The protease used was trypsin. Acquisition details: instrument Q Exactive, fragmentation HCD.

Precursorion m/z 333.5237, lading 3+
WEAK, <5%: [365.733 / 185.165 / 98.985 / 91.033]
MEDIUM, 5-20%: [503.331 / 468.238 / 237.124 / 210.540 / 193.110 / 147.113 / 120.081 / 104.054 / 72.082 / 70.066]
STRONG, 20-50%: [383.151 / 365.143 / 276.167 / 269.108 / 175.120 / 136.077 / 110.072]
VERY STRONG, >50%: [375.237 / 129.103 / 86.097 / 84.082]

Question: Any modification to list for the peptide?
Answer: None.

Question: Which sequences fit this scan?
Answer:
* HMNIKVTR: 0.99

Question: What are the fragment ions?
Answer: 72.082 [imm(V)] | 84.082 [imm(K-NH3)] | 86.097 [imm(L/I)] | 104.054 [imm(M)] | 110.072 [imm(H)] | 175.120 [y1] | 269.108 [b2] | 276.167 [y2] | 365.143 [b3-H2O] | 365.733 [y6++] | 375.237 [y3] | 383.151 [b3] | 503.331 [y4]

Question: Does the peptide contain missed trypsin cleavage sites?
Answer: Count: 1. Location: after K5.